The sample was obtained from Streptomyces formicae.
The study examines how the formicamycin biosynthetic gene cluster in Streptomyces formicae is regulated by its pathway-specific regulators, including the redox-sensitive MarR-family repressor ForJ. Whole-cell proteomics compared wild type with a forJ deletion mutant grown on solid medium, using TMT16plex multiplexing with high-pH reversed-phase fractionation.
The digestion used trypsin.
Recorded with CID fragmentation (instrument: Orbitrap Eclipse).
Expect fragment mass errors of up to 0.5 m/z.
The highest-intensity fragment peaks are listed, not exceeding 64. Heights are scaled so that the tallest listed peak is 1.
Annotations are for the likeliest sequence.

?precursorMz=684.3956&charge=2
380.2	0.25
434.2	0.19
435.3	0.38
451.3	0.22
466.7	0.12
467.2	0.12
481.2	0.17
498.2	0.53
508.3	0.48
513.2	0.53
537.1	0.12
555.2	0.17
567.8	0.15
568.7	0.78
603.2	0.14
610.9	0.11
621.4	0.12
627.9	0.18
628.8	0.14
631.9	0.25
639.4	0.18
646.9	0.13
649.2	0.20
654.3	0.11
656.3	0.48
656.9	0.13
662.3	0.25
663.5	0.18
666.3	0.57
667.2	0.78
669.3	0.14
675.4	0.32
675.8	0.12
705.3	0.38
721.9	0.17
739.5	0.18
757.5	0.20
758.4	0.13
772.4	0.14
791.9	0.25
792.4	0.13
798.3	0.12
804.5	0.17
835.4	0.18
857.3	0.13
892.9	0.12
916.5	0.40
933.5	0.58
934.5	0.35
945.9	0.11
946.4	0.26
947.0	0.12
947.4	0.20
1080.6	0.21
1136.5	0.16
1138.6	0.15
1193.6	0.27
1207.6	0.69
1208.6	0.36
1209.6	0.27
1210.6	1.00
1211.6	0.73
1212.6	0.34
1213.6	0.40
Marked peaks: 435.3 (y3 +FLR), 835.4 (y7), 934.5 (y8 +V), 434.2 (b1 +[+304.2071]-E), 705.3 (b4 +VTA), 804.5 (b5 +V), 933.5 (b6 +E), 1080.6 (b7 +F), 1193.6 (b8 +L), 675.4 (parent-H2O++)
ID: [+304.2071]-EVTAVEFLR
ID confidence: 99%
Elemental formula: C56[13C]7H103N13[15N]2O18
Cleavages seen: 7 of 8
Observed mass: 1366.777 Da
Residues whose order the peaks leave open: T3-A4